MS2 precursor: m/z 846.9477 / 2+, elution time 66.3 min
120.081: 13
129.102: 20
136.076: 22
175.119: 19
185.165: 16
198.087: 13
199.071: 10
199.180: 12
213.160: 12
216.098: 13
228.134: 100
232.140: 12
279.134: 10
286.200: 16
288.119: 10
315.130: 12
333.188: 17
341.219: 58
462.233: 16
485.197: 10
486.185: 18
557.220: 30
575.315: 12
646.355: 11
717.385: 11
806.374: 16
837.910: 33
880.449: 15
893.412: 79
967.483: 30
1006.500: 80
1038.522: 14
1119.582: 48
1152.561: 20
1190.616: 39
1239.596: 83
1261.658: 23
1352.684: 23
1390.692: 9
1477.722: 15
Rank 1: INLISNASYLQETAR
Chance of being right: 0.99
Could also be: n/a
Modifications: none
Formula: C73H121N21O25
Matched intensity: 39%
Cleavages seen: 9 of 14
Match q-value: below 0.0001
Protein match: Conserved domain protein (MXAN_4549, Q1D3Q6)
Position in protein: 447-461
Protein's organism: Myxococcus xanthus
Observed mass: 1691.881 Da
Order not fixed by the main ion series: I1-N2, L10-A14
Marked peaks:
imm. Y: 136.076
y1: 175.119
b2: 228.134
b3: 341.219
y6: 717.385
y7: 880.449
y8: 967.483
y9: 1038.522
y10: 1152.561
y11: 1239.596
y12: 1352.684
Further peaks fit a co-eluting peptide: QSSEAALLSC(cam)AIETGR (2+), giving b2 216.098, y2 232.140, y3 333.188, y4 462.233, y5 575.315, y6 646.355, y8 893.412, y9 1006.500, y10 1119.582, y11 1190.616, y12 1261.658, y13 1390.692, y14 1477.722

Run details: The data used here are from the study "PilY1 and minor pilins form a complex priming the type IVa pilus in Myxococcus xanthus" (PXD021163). The sample analysed here came from Myxococcus xanthus DK 1622. Recorded for this sample: strain: DK1622 derivative. Digestion enzyme: trypsin. Acquisition instrument: Q Exactive.